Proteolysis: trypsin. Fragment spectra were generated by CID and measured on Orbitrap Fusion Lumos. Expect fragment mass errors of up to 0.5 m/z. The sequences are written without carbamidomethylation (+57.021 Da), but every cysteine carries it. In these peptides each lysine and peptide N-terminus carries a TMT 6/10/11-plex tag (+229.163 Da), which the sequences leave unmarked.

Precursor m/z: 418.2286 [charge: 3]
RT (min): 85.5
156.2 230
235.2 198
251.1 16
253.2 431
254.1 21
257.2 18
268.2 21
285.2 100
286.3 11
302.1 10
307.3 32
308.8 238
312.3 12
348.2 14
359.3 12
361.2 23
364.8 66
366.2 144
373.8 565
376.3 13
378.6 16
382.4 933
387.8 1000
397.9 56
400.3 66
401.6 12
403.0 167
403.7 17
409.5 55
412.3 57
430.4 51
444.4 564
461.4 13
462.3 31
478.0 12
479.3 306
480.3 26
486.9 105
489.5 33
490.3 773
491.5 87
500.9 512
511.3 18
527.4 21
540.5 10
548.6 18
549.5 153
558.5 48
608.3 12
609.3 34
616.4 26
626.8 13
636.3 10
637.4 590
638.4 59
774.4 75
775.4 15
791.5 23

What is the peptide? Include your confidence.
#1 MEFHLIPH (almost certain, 99%)

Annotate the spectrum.
y1 156.2, y2 253.2, y3 366.2, y4 479.3, y5 616.4, y5^2 308.8, y6^2 382.4, b1 361.2, b2 490.3, b3 637.4, b4 774.4, b4^2 387.8, b5^2 444.4, b6^2 500.9, b7^2 549.5, y2-H2O 235.2, a2 462.3, a3 609.3, y4 iso1 480.3, b2 iso1 491.5, b3 iso1 638.4, b4 iso1 775.4